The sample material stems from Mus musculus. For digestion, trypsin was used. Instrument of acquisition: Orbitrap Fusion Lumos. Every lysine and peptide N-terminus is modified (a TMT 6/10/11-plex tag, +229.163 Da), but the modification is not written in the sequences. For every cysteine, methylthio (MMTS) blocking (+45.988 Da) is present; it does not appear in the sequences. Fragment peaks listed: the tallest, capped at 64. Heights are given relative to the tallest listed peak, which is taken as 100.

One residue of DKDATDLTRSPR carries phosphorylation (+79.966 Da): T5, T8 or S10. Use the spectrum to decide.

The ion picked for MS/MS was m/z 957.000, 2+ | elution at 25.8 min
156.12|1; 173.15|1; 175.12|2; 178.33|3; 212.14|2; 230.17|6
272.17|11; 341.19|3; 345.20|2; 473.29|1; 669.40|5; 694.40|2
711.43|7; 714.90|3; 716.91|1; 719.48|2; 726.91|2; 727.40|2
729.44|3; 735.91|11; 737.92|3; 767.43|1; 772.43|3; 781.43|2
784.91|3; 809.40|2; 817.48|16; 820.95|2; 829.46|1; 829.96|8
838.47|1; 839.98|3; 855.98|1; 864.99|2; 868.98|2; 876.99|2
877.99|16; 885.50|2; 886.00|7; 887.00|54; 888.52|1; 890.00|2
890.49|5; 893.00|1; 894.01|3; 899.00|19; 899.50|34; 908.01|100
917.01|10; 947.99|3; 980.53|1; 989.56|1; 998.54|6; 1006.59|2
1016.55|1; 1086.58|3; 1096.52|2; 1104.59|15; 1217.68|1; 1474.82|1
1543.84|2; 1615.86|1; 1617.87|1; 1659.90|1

The modification is on S10: DKDATDLTRS(ph)PR. A fit to b9 2+ at 737.92 and b9 at 1474.82 is obtained with S10 and not with T8. Take b9 2+ at 737.92, y6 at 809.40 and b6 at 1104.59: this evidence fits S10 and not T5.

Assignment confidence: 0.99
Peak labels: 175.12 [y1]; 230.17 [tag ion]; 272.17 [y2]; 341.19 [y3-H3PO4]; 345.20 [b1]; 473.29 [KD internal]; 711.43 [y6-H3PO4]; 735.91 [y11-H3PO4 2+]; 737.92 [b9 2+]; 772.43 [b10-H3PO4 2+]; 784.91 [y11 2+]; 809.40 [y6]; 817.48 [b3]; 820.95 [b11-H3PO4 2+]; 888.52 [b4]; 908.01 [prec-H3PO4 2+]; 947.99 [prec-H2O 2+]; 989.56 [b5]; 998.54 [y9-H3PO4]; 1086.58 [b6-H2O]; 1096.52 [y9]; 1104.59 [b6]; 1217.68 [b7]; 1474.82 [b9]; 1543.84 [b10-H3PO4]